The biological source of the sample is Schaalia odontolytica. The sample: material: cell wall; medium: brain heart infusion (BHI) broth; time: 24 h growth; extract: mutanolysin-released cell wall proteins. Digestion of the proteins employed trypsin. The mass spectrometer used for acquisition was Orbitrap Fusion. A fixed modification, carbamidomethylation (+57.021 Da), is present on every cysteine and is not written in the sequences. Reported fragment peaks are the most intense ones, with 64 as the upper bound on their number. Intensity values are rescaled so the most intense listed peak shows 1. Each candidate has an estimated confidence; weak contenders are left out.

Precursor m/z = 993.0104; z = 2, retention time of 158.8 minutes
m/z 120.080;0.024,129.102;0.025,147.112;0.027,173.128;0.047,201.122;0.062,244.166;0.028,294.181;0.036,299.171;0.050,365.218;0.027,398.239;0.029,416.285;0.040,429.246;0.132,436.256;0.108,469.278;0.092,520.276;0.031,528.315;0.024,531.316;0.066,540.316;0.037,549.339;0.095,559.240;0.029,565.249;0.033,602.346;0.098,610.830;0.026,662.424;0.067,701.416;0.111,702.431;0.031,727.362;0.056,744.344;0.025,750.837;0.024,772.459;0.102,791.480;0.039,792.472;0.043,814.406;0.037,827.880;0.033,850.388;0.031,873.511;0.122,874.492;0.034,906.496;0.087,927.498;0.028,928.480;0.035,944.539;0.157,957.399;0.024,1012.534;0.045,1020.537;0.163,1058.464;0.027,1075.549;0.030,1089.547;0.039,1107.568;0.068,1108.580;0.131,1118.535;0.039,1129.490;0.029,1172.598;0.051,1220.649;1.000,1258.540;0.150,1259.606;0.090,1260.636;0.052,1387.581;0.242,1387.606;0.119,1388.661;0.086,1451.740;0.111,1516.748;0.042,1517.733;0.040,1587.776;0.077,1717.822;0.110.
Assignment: LANVAEGASFEWGLAPQPK, probability 0.90
Molecular formula: C91H137N23O27
Monoisotopic mass: 1984.0054 Da
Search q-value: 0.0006
Observed mass: 1984.006 Da
Termini: one end was not made by the enzyme
Order not fixed by the main ion series: L1-N3, E6-S9, F10-L14, P16-Q17
Annotated peaks: 120.080 is Imm-F, 129.102 is y1-H2O, 147.112 is y1, 244.166 is y2, 299.171 is b3, 398.239 is b4, 469.278 is b5, 540.316 is y5, 1172.598 is y10, 1516.748 is b15, 1587.776 is y15